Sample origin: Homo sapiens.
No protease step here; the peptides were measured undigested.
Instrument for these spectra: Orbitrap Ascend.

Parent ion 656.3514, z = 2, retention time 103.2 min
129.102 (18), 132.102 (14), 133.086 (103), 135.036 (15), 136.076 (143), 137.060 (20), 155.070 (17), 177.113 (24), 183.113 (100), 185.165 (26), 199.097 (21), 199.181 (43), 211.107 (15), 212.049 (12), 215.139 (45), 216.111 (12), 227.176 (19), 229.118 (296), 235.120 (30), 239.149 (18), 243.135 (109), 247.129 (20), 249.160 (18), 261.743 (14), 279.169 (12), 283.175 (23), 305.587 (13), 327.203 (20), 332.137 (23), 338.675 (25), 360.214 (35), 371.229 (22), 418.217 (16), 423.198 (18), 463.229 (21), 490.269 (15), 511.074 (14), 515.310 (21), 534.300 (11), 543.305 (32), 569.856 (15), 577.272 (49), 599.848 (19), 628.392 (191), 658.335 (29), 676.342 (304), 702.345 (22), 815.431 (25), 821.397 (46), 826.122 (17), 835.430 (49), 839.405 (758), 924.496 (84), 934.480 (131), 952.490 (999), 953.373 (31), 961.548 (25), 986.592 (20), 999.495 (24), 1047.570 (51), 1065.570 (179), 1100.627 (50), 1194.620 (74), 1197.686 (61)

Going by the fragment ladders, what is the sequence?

The neutral mass of the precursor (m/z 656.3514, 2+) is 1310.688 Da.

From the N-terminus, the b series, with one proton (1.007) as its origin:
b2 235.120: +234.113 = a gap that may be A + Y, or F + S, or H + P (this step gives no order)
b4 463.229: +228.109 = a gap that may be D + L/I, or E + V, or M + P (this step gives no order)
b5 577.272: +114.043 = N
b6 676.342: +99.070 = V
b7 839.405: +163.063 = Y
b8 952.490: +113.085 = L/I
b9 1065.570: +113.080 = L/I
b10 1194.620: +129.050 = E
From the last b ion to the whole peptide (MH+, less water): 99.06 = V

The steps fix <234.113><228.109>NVYLLEV, where a mass stands for residues that they leave open. Leu and Ile weigh the same, so both are written L.

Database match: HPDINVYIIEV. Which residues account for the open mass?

HP accounts for the 234.113 gap (calc. 234.112).
DI accounts for the 228.109 gap (calc. 228.111).
Peptide mass: 1310.687 Da (calculated).

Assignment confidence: very strong
Fragment matches: 136.076 (Imm-Y), 199.181 (II-CO internal), 215.139 (IE-CO internal), 227.176 (II internal), 229.118 (y2-H2O+), 235.120 (b2+), 243.135 (IE internal), 247.129 (y2+), 327.203 (INV internal), 332.137 (b3-H2O+), 338.675 (b6++), 360.214 (y3+), 463.229 (b4+), 490.269 (INVY internal), 577.272 (b5+), 658.335 (b6-H2O+), 676.342 (b6+), 702.345 (PDINVY internal), 821.397 (b7-H2O+), 839.405 (b7+), 924.496 (a8+), 934.480 (b8-H2O+), 952.490 (b8+), 1047.570 (b9-H2O+), 1065.570 (b9+), 1194.620 (b10+)